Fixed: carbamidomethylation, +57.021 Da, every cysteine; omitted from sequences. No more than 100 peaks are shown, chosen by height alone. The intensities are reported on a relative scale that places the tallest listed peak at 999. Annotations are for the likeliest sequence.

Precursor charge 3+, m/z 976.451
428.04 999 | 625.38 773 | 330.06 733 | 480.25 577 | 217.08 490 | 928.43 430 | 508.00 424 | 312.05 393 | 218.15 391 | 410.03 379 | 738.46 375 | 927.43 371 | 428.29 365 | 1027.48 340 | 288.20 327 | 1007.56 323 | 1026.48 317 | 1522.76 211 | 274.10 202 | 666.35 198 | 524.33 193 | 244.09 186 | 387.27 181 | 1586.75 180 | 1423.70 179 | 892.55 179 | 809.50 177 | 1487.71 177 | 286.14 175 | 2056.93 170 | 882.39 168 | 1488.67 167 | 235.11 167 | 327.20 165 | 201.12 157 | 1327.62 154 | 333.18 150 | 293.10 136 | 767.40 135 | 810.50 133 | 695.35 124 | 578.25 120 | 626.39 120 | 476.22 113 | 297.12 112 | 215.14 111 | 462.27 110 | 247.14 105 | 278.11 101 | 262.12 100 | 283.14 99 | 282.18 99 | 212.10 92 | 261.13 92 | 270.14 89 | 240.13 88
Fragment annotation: 288.20 y2; 387.27 y3; 524.33 y4; 625.38 y5; 738.46 y6; 809.50 y7; 1487.71 y12; 1586.75 y13; 1327.62 y22^2; 217.08 b2; 274.10 b3; 1007.56 y9-CH4SO; 1423.70 y12-CH4SO; 1522.76 y13-CH4SO; 286.14 int SPT; 626.39 y5 13C; 810.50 y7 13C
Putative IDs:
- TDGSPTYNFCVVVDDWDM[+15.9949]AITHVIR (prob. 0.90)
Modified residues: oxidation on M18
Elemental formula: C128H191N33O42S2
Matched intensity: 32%
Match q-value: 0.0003
Species: Klebsiella pneumoniae
Probably mixed in: GVLGYTEDDVVSTDFNGEVCTSVFDAK, 3+, precursor 975.45. Ions: 218.15 y2; 327.20 b4; 333.18 y3; 480.25 y4; 666.35 y6; 927.43 y8

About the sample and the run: The sample was prepared from Klebsiella pneumoniae. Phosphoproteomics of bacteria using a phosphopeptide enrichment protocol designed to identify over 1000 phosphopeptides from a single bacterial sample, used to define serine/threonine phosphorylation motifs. Recorded for this sample: extract: phosphopeptide enrichment. For digestion, trypsin was used. Measurements were performed with TripleTOF 5600 as the instrument.